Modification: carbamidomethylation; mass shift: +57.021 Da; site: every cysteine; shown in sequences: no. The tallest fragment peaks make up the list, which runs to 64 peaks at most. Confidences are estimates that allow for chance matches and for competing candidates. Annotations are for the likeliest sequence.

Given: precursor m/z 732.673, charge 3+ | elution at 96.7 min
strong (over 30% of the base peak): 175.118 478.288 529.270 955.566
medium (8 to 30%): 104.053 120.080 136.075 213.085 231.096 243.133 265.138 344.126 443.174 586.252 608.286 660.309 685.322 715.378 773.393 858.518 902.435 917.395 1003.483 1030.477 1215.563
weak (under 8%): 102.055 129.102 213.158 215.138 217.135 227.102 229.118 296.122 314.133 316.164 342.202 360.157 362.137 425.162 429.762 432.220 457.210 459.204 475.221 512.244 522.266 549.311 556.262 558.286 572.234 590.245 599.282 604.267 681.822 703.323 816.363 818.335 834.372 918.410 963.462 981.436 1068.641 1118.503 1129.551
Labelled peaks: {"102.055": "a1", "104.053": "immonium M", "120.080": "immonium F", "175.118": "y1", "213.085": "b2-H2O", "215.138": "int. LE-CO", "229.118": "int. EV", "231.096": "b2", "243.133": "int. LE", "265.138": "y5²⁺", "296.122": "int. PDT-H2O", "314.133": "int. PDT", "342.202": "int. LEV", "344.126": "b3-H2O", "360.157": "int. EVM", "362.137": "b3", "432.220": "y4", "443.174": "int. PDTE", "457.210": "b4-H2O", "459.204": "int. DTEL", "475.221": "b4", "512.244": "y5-NH3", "529.270": "y5", "556.262": "int. PDTEL", "586.252": "b5-H2O", "599.282": "y11-H2O²⁺", "604.267": "b5", "608.286": "y11²⁺", "660.309": "y6", "681.822": "y12²⁺", "685.322": "b6-H2O", "703.323": "b6", "773.393": "y7", "816.363": "b7-H2O", "834.372": "b7", "902.435": "y8", "981.436": "b8", "1003.483": "y9", "1118.503": "y10", "1215.563": "y11"}
Putative IDs:
#1 ETMLEVMFPDTELMPGAER (0.99)
Elemental formula: C94H150N22O32S3; Calculated mass: 2194.9949 Da; Share of listed intensity explained: 67%; Cleavages seen: 15 of 18; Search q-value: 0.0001; Organism: Marchantia polymorpha; Neutral mass: 2194.997 Da; Residues the ladder does not order: E1-T2, G16-E18

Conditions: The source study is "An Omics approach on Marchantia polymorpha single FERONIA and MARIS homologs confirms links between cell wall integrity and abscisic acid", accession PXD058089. Source organism: Marchantia polymorpha. Conditions of this sample: run type: fraction series; material: thallus with rhizoids; pooled conditions: Tak-1, Tak-2, Mpfer-1, Mpmri-1; extract: strong cation exchange fractionation; fraction: SCX fraction 7. The peptides come from proteins digested with trypsin. Instrument = Q Exactive Plus; fragmentation = HCD.